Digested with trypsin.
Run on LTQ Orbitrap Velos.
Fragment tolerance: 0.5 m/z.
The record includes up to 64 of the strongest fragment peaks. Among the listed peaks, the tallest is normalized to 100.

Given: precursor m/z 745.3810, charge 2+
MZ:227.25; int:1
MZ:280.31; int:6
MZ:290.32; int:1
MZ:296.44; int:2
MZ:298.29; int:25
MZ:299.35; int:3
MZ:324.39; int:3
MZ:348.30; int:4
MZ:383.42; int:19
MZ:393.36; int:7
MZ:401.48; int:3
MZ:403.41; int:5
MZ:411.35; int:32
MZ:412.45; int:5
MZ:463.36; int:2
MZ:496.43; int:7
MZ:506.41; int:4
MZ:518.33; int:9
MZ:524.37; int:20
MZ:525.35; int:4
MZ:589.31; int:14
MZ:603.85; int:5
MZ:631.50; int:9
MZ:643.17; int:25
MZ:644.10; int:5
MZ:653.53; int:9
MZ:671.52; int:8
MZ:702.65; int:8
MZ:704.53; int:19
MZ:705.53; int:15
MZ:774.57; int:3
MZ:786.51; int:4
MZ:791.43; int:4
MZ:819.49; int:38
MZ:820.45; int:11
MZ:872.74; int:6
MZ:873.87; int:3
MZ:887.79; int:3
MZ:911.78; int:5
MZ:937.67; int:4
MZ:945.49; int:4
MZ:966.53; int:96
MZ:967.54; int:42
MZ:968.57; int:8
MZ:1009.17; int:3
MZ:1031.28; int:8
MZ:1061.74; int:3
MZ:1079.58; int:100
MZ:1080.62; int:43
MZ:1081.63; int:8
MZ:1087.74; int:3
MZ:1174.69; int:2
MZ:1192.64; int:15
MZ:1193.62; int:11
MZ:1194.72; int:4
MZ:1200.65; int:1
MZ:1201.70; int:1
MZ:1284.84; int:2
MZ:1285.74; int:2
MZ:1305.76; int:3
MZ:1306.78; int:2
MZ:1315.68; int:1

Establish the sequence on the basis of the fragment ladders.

Precursor record: m/z 745.3810 | charge 2+ | neutral mass 1488.747 Da.

y ladder as read from the C-terminus, with water plus a proton (19.018) as the base:
y 403.41: +384.39 = a gap that this step does not resolve
y 518.33: +114.92 = D
y 589.31: +70.98 = A
y 704.53: +115.22 = D
y 1079.58: +375.05 = a gap that this step does not resolve
y 1192.64: +113.06 = L/I
y 1305.76: +113.12 = L/I
From the end of the y ladder to the whole peptide (MH+): 183.99 = a gap (could be A + L/I, or P + S, in either order)

For the b series, read from the N-terminus and start from a proton (1.007):
b 298.29: +297.28 = a gap (could be C(+57.02) + H, in either order)
b 411.35: +113.06 = L/I
b 786.51: +375.16 = a gap that this step does not resolve
b 1087.74: +301.23 = a gap (could be D + W, in either order)
b 1200.65: +112.91 = L/I
b 1315.68: +115.03 = D
Gap between the last b ion and the whole peptide (MH+, less water): 156.06 = R

The steps fix (183.99 Da)LL(375.16 Da)DADLDR, where a mass stands for residues that they leave open. L is written for L/I.

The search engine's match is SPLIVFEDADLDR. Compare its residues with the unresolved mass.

SP accounts for the 183.99 gap (calc. 184.085).
VFE accounts for the 375.16 gap (calc. 375.179).
The whole peptide comes to 1488.746 Da, against 1488.747 measured.

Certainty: 0.99
Peaks accounted for: 1079.58: y9, 1080.62: y9 13C, 411.35: b4, 298.29: b3, 704.53: y6, 383.42: a4, 1192.64: y10, 589.31: y5, 1193.62: y10 13C, 653.53: y11(2+), 518.33: y4, 393.36: b4-18, 280.31: b3-18, 412.45: b4 13C, 403.41: y3, 786.51: b7, 1305.76: y11, 1087.74: b10, 1306.78: y11 13C, 1174.69: y10-18, 1315.68: b12, 1200.65: b11